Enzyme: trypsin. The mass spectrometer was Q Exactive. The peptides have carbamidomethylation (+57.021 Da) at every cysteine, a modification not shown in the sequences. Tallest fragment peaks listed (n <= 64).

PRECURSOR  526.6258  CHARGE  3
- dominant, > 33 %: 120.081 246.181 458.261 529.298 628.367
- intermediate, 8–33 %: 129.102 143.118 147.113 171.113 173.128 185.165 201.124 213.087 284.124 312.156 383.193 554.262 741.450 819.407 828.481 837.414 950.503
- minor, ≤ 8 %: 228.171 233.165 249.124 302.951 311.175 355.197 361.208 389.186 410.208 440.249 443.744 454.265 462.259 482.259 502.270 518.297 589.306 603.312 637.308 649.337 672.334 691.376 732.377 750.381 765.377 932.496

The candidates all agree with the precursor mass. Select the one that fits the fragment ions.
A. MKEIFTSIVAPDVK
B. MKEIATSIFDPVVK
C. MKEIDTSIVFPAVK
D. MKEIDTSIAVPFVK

A.

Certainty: near certain, 99%
What each peak is:
120.081 → immonium F
129.102 → y1-H2O
143.118 → int. VA-CO
147.113 → y1
171.113 → int. VA
173.128 → int. SI-CO
201.124 → int. SI
213.087 → int. PD
228.171 → y2-H2O
246.181 → y2
249.124 → int. FT
284.124 → int. APD
312.156 → int. PDV
361.208 → y3
383.193 → int. VAPD
389.186 → b3
410.208 → b7-H2O²⁺
440.249 → y4-H2O
458.261 → y4
502.270 → b4
518.297 → int. KEIF
529.298 → y5
628.367 → y6
649.337 → b5
732.377 → b6-H2O
741.450 → y7
750.381 → b6
819.407 → b7-H2O
828.481 → y8
837.414 → b7
932.496 → b8-H2O
950.503 → b8